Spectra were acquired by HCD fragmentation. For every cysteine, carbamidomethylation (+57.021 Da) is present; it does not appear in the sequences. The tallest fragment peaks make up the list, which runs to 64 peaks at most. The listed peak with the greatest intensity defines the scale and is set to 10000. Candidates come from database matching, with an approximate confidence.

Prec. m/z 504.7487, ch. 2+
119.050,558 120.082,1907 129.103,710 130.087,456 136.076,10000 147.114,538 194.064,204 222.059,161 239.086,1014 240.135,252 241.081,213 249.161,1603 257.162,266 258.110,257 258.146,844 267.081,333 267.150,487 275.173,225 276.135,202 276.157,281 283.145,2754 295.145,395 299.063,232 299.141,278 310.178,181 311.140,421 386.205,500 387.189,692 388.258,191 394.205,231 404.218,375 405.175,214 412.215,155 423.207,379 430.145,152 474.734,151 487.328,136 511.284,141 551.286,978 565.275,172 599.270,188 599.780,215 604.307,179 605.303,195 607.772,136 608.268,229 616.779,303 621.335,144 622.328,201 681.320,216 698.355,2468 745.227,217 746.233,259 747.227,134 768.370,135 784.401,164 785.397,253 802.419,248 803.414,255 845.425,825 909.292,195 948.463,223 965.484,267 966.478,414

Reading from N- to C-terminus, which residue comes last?
The residue is lysine (K).

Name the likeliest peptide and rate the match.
{"YFFFQEK": 0.99}

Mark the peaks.
Imm-F 120.082 | y1-H2O 129.103 | y1-NH3 130.087 | Imm-Y 136.076 | y1 147.114 | int(QE) 258.110 | y2-H2O 258.146 | int(FF-CO) 267.150 | int(FQ) 276.135 | y2 276.157 | a2 283.145 | int(FF) 295.145 | b2 311.140 | y3-H2O 386.205 | y3-NH3 387.189 | y3 404.218 | int(FFQ) 423.207 | y4 551.286 | y5 698.355 | y6 845.425

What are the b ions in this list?
b2.

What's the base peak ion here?
mz=136.076; ion=Imm-Y; description=the immonium ion of tyrosine